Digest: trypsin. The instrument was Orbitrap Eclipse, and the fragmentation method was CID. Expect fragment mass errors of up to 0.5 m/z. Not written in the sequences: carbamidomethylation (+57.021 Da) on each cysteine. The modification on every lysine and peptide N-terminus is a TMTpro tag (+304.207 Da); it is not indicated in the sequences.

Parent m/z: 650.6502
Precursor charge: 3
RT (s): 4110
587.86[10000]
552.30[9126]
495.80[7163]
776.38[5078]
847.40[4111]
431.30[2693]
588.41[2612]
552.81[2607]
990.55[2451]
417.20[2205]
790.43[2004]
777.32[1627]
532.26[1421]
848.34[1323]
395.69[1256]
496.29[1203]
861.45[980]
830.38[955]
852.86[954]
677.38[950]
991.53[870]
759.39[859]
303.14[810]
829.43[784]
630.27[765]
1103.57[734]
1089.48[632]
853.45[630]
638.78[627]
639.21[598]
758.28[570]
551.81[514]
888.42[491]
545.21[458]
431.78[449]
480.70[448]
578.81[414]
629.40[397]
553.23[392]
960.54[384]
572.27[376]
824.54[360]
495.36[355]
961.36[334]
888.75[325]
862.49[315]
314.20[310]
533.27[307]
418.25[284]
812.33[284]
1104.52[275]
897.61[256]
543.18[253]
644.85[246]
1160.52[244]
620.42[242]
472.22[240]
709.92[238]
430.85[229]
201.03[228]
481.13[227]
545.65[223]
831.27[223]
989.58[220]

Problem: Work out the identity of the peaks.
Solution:
* 303.14 = y3
* 417.20 = y4
* 532.26 = y5
* 776.38 = y7
* 847.40 = y8
* 960.54 = y9
* 480.70 = y9^2+
* 1089.48 = y10
* 545.21 = y10^2+
* 1160.52 = y11
* 620.42 = b3
* 677.38 = b4
* 790.43 = b5
* 395.69 = b5^2+
* 861.45 = b6
* 431.30 = b6^2+
* 990.55 = b7
* 495.80 = b7^2+
* 1103.57 = b8
* 552.30 = b8^2+
* 587.86 = b9^2+
* 709.92 = b11^2+
* 824.54 = b13^2+
* 852.86 = b14^2+
* 888.42 = b15^2+
* 630.27 = y6-NH3
* 830.38 = y8-NH3
* 578.81 = b9-H2O^2+
* 418.25 = y4 M+1
* 533.27 = y5 M+1
* 777.32 = y7 M+1
* 831.27 = y8-NH3 M+1
* 848.34 = y8 M+1
* 862.49 = b6 M+1
* 991.53 = b7 M+1
* 1104.52 = b8 M+1

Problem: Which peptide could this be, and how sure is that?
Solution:
- DAEGLAELAEDDNGAR (almost certain)

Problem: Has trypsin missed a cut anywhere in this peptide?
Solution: Zero.

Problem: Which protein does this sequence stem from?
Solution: Lipoprotein (KY5_4934c, A0A291QEA5), residues 70 to 85.

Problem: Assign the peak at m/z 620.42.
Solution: The peak at m/z 620.42 is b3: the first 3 residues (DAE), charge 1+.

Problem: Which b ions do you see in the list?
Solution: b3, b4, b5, b6, b7, b8, b9, b11, b13, b14 and b15.